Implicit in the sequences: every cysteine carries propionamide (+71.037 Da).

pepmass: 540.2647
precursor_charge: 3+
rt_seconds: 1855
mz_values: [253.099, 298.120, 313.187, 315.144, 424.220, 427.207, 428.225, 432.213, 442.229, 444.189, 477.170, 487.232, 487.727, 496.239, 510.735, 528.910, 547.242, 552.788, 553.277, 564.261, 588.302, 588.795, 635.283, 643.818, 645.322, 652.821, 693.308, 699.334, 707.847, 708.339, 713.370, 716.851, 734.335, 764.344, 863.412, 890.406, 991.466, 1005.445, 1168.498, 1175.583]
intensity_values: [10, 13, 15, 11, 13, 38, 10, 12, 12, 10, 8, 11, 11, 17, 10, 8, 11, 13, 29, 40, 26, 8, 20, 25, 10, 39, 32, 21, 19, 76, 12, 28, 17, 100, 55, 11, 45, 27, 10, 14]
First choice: WQEALQVAEHHDR, 0.99
Elemental formula: C70H103N23O22
Calculated monoisotopic mass: 1617.7648 Da
Error: +4.6 ppm
Share of listed intensity explained: 75%
From protein: Intraflagellar transport protein 140 homolog (IFT140, Q96RY7)
Protein positions: 885-897
Protein's organism: Homo sapiens
Observed mass: 1617.772 Da
What each peak is: 298.120 = b2-NH3; 313.187 = int. ALQ; 315.144 = b2; 427.207 = y3; 432.213 = y7^2; 442.229 = int. QEAL; 444.189 = b3; 487.232 = y8-H2O^2; 487.727 = y8-NH3^2; 496.239 = y8^2; 547.242 = y4-NH3; 552.788 = y9^2; 564.261 = y4; 588.302 = y10^2; 643.818 = y11-H2O^2; 652.821 = y11^2; 693.308 = y5; 707.847 = y12-H2O^2; 708.339 = y12-NH3^2; 716.851 = y12^2; 764.344 = y6; 863.412 = y7; 991.466 = y8; 1175.583 = y10

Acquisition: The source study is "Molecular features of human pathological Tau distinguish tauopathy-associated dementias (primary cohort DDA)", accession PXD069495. Sample source (organism): Homo sapiens. The sample: material: cerebral cortex; clinical group: chronic traumatic encephalopathy; extract: sarkosyl-insoluble fraction. The enzyme used for digestion was trypsin. Source instrument: timsTOF Pro.